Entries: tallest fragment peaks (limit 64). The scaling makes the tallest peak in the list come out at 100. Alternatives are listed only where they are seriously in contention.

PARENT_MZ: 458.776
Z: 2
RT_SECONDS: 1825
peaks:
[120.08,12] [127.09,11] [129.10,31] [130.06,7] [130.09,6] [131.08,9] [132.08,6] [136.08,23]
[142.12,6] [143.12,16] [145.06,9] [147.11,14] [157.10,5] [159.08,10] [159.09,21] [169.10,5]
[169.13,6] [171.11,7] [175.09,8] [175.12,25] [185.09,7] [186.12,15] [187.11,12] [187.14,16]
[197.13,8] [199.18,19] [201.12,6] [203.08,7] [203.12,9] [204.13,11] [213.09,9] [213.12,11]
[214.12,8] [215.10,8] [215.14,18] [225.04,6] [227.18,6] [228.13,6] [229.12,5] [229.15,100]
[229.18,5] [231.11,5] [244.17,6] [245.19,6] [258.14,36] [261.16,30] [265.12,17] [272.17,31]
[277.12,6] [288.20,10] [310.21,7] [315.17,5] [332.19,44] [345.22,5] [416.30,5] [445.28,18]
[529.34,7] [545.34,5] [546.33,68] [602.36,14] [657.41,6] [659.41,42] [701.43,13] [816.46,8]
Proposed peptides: {"SGLITIAGGK": "very strong"}
Explained intensity: 37%; Bond coverage: 8 of 9; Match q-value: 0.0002; Taxon: Mus musculus; Measured neutral mass: 915.537 Da
What each peak is: y1-H2O at 129.10 | y1-NH3 at 130.09 | b2 at 145.06 | y1 at 147.11 | y2-H2O at 186.12 | y2-NH3 at 187.11 | y2 at 204.13 | b3 at 258.14 | y3 at 261.16 | y4-NH3 at 315.17 | y4 at 332.19 | y5 at 445.28 | y6 at 546.33 | y7 at 659.41

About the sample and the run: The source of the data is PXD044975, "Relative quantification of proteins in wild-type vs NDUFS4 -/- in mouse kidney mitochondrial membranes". Species of origin: Mus musculus. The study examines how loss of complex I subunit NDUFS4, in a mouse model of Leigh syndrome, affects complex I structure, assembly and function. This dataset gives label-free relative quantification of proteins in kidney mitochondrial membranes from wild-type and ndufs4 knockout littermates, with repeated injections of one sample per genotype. Recorded for this sample: material: kidney mitochondrial membranes; genotype: Ndufs4 knockout (-/-); health: Leigh syndrome model; time: age 4-5 weeks. Cleavage enzyme: trypsin. Run on Q Exactive HF, fragmented with HCD.